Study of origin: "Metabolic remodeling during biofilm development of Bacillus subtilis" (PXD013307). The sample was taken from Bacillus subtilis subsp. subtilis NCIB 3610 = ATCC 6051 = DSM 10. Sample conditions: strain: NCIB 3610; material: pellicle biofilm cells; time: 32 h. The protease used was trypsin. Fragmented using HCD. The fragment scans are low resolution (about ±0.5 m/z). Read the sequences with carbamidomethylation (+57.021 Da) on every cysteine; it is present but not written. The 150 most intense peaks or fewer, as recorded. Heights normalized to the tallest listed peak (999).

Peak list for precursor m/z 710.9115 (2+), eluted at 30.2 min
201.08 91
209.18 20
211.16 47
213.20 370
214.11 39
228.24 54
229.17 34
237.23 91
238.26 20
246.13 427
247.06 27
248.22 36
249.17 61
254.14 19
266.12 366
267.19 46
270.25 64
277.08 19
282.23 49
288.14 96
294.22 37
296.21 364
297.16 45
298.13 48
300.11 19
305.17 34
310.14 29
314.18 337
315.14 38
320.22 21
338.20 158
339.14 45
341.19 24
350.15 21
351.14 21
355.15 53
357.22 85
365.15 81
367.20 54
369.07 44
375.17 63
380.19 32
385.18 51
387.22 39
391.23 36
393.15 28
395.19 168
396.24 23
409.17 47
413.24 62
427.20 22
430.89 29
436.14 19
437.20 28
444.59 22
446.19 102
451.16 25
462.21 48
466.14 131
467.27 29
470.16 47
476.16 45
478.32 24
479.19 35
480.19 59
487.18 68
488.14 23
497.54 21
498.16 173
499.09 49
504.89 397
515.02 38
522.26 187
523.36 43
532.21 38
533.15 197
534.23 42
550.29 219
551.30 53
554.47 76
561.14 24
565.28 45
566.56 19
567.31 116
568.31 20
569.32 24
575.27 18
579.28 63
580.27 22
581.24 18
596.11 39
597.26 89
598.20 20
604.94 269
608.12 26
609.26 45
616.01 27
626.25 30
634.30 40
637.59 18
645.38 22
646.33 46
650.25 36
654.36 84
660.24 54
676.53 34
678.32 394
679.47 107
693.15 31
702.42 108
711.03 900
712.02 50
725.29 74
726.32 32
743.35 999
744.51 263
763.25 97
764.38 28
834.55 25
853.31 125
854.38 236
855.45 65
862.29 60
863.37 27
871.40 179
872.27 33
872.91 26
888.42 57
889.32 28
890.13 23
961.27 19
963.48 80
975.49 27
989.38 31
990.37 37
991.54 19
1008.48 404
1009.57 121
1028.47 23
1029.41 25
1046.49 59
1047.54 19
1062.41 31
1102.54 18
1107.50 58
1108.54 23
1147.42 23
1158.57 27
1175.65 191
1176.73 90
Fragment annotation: y2 +VK (246.13), y3 +E (375.17), y4 +A (446.19), y5 +S (533.15), y6 +I (646.33), y7 +P (743.35), y8 +Q (871.40), y9 +H (1008.48), y9^2+ (504.89), y10 +V (1107.50), y11^2+ +T (604.94), y12^2+ +V (654.36), b2 +LV (213.20), b3 +T (314.18), b4 +V (413.24), b5 +H (550.29), b6 +Q (678.32), b8 +PI (888.42), b9 +S (975.49), b10 +A (1046.49), b11 +E (1175.65), y3-H2O (357.22), y8-NH3 (854.38), b3-H2O (296.21), b4-H2O (395.19), b5-H2O (532.21), b11-NH3 (1158.57), a4 (385.18), a5 (522.26), b4-H2O M+1 (396.24), y5 M+1 (534.23), b5 M+1 (551.30), b6 M+1 (679.47), y7 M+1 (744.51), y8-NH3 M+1 (855.45), y8 M+1 (872.27), b8 M+1 (889.32), y9 M+1 (1009.57), b10 M+1 (1047.54), y10 M+1 (1108.54), b11 M+1 (1176.73)
Peptide call: LVTVHQPISAEVK 99%
Modifications: none
Matched intensity: 54%
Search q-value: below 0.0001
Source protein: Urease subunit gamma (ureA, P75030)
Observed mass: 1419.808 Da
Order not fixed by the main ion series: V12-K13